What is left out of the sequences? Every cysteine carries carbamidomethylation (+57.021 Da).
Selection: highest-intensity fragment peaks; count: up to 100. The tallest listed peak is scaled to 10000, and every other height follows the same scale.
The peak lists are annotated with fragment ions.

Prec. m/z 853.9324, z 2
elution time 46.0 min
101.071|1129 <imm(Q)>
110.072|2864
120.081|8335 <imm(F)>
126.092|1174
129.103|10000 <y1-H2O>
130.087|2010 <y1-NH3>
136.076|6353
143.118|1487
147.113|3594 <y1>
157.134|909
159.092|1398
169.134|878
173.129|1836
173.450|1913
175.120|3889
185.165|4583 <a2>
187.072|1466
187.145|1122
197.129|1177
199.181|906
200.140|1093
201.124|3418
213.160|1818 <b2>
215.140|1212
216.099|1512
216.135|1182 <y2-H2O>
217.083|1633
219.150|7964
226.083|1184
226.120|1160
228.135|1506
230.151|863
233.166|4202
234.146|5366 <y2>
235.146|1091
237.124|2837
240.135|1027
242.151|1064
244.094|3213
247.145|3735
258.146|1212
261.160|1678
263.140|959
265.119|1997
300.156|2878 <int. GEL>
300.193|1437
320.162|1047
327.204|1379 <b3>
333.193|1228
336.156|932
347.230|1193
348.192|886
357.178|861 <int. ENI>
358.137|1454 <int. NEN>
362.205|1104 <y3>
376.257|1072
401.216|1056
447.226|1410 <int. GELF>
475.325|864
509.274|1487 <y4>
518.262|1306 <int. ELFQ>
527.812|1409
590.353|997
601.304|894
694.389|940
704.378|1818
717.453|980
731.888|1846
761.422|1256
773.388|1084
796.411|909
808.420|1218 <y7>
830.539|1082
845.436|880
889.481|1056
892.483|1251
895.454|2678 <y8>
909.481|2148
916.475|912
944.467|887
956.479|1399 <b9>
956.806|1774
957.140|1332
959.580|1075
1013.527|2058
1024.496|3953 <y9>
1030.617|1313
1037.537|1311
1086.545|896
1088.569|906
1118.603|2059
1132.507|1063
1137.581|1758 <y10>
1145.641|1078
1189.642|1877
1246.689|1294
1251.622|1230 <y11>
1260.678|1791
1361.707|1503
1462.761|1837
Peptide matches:
1. LVNENIESGELFQSK	confident
Calculated monoisotopic mass: 1705.8523 Da
Matched intensity: 33%
Cleavages seen: 12 of 14
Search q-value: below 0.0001
Precursor neutral mass: 1705.850 Da

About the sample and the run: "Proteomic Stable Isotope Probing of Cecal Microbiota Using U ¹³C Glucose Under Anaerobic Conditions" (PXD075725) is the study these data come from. Sample conditions: organism: mouse cecal microbiota; treatment: 100% U-13C glucose labelling; medium: deoxygenated M9 medium with 0.3 g/L sodium thioglycolate; setting: anaerobic incubation. Cleaved with trypsin. The peptide ions were fragmented by HCD; the mass spectrometer was Orbitrap Fusion Lumos.